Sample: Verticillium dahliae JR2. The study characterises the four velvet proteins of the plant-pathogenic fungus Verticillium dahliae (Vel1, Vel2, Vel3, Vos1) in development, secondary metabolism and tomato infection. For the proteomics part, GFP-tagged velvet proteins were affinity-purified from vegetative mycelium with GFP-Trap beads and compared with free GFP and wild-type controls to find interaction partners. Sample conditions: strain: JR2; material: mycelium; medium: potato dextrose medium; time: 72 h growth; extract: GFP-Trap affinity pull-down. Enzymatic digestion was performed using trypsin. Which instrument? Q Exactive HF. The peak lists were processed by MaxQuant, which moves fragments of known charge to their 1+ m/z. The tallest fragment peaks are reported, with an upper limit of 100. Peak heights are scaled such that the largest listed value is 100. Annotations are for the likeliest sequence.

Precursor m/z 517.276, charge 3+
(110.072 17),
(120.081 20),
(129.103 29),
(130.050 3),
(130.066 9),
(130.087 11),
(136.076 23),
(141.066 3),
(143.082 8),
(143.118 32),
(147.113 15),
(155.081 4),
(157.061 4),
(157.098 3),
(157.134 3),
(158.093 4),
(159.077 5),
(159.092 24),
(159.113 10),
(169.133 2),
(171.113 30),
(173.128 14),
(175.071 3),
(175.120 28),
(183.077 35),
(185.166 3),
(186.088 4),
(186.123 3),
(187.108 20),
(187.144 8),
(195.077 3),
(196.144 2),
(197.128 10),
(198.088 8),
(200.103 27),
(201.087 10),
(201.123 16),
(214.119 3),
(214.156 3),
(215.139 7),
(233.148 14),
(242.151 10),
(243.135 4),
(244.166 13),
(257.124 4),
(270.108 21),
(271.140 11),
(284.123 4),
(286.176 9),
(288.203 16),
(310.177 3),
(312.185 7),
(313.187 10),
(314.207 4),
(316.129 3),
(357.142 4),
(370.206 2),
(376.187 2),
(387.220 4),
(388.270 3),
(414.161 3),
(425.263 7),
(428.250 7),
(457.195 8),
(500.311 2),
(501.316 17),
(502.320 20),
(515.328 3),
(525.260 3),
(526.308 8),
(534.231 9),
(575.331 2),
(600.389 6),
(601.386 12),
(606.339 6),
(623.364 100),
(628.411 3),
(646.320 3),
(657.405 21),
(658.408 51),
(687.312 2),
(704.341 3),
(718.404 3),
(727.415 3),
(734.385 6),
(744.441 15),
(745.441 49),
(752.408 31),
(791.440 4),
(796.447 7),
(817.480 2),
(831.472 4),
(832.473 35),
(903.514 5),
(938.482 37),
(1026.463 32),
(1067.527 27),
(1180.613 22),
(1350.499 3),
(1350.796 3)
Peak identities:
H immonium	110.07
a2	143.12
y1-NH3	158.09
W immonium	159.09
b2	171.11
y1	175.12
a3	214.16
b3	242.15
int(AAQ)	271.14
y2	288.20
y5^2	312.19
int(AQL)	313.19
b4	370.21
y3	425.26
y8-H2O^2	525.26
y4	526.31
y5-NH3	606.34
y5	623.36
y10-NH3^2	646.32
y6	752.41
y7	938.48
y8	1067.53
y9	1180.61
Likeliest peptide: VAAQLEWEPTHLR
Probability: 99%
Modified residues: none | Share of listed intensity explained: 36% | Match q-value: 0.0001 | Neutral mass: 1548.806 Da | Order taken from the database: V1-A2